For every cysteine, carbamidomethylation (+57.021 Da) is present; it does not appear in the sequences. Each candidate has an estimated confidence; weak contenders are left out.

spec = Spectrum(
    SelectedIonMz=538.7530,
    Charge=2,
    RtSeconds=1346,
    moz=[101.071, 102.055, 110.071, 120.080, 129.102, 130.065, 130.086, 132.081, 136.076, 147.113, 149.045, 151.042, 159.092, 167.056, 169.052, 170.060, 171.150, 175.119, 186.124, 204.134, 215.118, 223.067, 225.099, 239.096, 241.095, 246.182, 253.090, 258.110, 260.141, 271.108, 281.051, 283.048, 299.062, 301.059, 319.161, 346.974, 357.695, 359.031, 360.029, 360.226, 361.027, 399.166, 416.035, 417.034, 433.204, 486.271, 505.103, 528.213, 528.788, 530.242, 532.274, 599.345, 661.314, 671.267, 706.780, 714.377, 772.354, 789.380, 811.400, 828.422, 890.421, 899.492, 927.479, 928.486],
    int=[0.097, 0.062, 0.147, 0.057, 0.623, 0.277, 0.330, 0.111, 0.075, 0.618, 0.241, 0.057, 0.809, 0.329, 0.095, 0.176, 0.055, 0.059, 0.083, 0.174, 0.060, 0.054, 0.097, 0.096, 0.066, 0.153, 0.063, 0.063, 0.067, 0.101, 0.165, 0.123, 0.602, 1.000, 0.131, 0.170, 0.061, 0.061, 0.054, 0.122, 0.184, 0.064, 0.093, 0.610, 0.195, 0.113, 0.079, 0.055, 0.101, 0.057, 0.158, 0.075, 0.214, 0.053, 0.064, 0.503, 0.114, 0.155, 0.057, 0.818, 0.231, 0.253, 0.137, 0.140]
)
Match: WTQEVNDGK (0.99)
Calculated monoisotopic mass: 1075.4934 Da
Error: -1.8 ppm
Cleavages seen: 8 of 8
Neutral mass: 1075.491 Da
Residues the ladder does not order: none
Ions assigned: 159.092 = Imm-W; 129.102 = y1-H2O; 147.113 = y1; 130.086 = y1-NH3; 890.421 = y8; 661.314 = y6; 433.204 = y4; 204.134 = y2; 532.274 = y5; 789.380 = y7; 319.161 = y3; 772.354 = y7-NH3; 101.071 = Imm-Q; 186.124 = y2-H2O; 260.141 = a2; 399.166 = b3-NH3; 102.055 = Imm-E; 530.242 = prec-NH3++; 528.213 = b4-NH3

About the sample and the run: Cleavage enzyme: trypsin. The instrument in this experiment was Orbitrap Fusion Lumos; ions were fragmented by HCD.